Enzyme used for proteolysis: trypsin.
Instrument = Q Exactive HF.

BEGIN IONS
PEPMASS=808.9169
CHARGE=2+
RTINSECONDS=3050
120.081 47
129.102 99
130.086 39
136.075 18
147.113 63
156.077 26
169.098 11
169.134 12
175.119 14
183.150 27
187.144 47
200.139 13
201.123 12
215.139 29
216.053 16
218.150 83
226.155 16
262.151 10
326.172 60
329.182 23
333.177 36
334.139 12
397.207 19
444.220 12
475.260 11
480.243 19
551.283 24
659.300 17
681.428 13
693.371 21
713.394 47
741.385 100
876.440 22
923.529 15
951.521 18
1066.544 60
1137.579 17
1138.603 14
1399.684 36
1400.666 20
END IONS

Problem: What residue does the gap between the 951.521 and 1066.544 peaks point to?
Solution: The match is aspartate (D): gap 115.023, residue mass 115.027.

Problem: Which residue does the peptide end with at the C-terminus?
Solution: Lysine, i.e. K.

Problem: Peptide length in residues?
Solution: The peptide is 15 residues long.

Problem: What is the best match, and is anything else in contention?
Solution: TGERTPVPIDAFDAK (confidence 99%)

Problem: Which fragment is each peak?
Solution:
147.113,y1
218.150,y2
333.177,y3
480.243,y4
551.283,y5
876.440,y8
444.220,b4
741.385,b7
951.521,b9
1066.544,b10
1137.579,b11
1399.684,b13
129.102,y1-H2O
130.086,y1-NH3
200.139,y2-H2O
201.123,y2-NH3
713.394,a7
923.529,a9
326.172,int. PID
334.139,int. DAF
397.207,int. PIDA
659.300,int. PIDAFD
120.081,F immonium

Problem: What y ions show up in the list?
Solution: y1, y2, y3, y4, y5 and y8.